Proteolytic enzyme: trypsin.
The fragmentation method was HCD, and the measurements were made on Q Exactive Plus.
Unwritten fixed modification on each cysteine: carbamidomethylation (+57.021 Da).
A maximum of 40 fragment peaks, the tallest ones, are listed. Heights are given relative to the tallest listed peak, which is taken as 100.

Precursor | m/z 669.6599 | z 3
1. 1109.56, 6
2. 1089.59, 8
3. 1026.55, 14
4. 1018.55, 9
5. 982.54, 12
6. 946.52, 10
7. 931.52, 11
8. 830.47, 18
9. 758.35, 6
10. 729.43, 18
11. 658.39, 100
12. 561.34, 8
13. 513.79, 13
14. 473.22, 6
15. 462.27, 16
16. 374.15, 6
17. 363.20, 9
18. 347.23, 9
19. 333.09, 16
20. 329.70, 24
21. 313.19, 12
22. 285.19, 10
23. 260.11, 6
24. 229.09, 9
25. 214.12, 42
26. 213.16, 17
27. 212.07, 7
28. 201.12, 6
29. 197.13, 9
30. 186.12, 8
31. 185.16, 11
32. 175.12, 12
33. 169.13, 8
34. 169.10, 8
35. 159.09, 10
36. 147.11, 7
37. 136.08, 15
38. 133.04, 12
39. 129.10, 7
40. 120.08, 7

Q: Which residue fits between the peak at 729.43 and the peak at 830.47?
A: Measured gap 101.04 versus residue mass 101.05: a match to threonine (T).

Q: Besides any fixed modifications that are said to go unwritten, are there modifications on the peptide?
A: No, none to report.

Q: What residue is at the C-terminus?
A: Arginine [R].

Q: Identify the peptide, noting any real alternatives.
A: GGVVCGDLCASTTAPVVSTR [99%]

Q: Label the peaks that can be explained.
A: [(175.12, "y1"), (363.20, "y3"), (462.27, "y4"), (561.34, "y5"), (658.39, "y6"), (329.70, "y6++"), (729.43, "y7"), (830.47, "y8"), (931.52, "y9"), (1018.55, "y10"), (1089.59, "y11"), (214.12, "b3"), (313.19, "b4"), (473.22, "b5"), (758.35, "b8"), (186.12, "a3"), (285.19, "a4"), (169.10, "int AP"), (169.13, "int PV-CO"), (197.13, "int PV"), (260.11, "int VC"), (333.09, "int CGD"), (133.04, "imm(C(cam))")]

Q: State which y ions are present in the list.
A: y1, y3, y4, y5, y6, y7, y8, y9, y10 and y11.